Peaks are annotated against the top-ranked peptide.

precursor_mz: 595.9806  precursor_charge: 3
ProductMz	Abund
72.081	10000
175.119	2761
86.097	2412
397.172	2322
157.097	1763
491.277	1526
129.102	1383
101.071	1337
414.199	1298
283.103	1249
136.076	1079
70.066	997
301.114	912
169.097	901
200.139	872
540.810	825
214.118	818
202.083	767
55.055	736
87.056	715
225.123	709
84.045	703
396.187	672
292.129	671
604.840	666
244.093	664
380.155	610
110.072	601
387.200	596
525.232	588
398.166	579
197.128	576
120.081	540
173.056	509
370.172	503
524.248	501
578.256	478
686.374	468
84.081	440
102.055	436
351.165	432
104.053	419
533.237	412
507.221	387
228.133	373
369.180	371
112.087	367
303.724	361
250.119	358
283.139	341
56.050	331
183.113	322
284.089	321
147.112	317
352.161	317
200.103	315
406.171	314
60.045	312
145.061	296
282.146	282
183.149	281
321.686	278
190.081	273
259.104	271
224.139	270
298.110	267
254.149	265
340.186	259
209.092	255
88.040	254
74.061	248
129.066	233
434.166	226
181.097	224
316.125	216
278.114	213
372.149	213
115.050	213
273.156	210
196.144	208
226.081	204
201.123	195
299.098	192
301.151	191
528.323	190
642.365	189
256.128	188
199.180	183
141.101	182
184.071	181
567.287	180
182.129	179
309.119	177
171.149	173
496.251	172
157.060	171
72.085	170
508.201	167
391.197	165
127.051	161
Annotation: immonium S at 60.045 | immonium P at 70.066 | immonium V at 72.081 | immonium E-H2O at 84.045 | immonium L/I at 86.097 | immonium N at 87.056 | immonium D at 88.040 | immonium Q at 101.071 | immonium E at 102.055 | immonium R-NH3 at 112.087 | internal GG at 115.050 | internal GS-H2O at 127.051 | a2 at 129.102 | immonium Y at 136.076 | internal GS at 145.061 | b2 at 157.097 | y1 at 175.119 | internal SN-H2O at 184.071 | internal VP at 197.128 | internal QV-CO at 200.139 | internal SN at 202.083 | b3 at 214.118 | internal QV at 228.133 | internal NY-CO at 250.119 | internal GSN at 259.104 | a4 at 273.156 | internal NY at 278.114 | b4-H2O at 283.139 | internal YQ at 292.129 | b4 at 301.151 | internal GGSN at 316.125 | y5++ at 321.686 | internal PIE at 340.186 | y3-NH3 at 370.172 | y3 at 387.200 | internal YQV at 391.197 | b5-NH3 at 398.166 | internal NYQ at 406.171 | y8++ at 491.277 | y9++ at 540.810 | b6 at 578.256 | y10++ at 604.840 | y5 at 642.365 | y11++ at 686.374
Candidates:
- VGGSNYQVPIEVRPDR: very high, 99%
Mods: none
Mass error: +1.7 ppm
Explained intensity: 62%
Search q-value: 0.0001
Source protein: Small ribosomal subunit protein uS7 (rpsG, A0A3F3HFN4)
Precursor neutral mass: 1784.920 Da
Order not fixed by the main ion series: V1-G2, P9-E11, V12-R13, P14-D15

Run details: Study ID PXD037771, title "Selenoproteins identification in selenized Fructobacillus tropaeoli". Sample source (organism): Fructobacillus tropaeoli. Experimental condition: strain: CRL 2034; material: cell-free extract; medium: MRSf; time: 24 h growth; extract: size-exclusion chromatography selenium peak fraction, trypsin digest. Proteins were cut into peptides with trypsin. The measurements used Q Exactive HF as the mass spectrometer and HCD for fragmentation.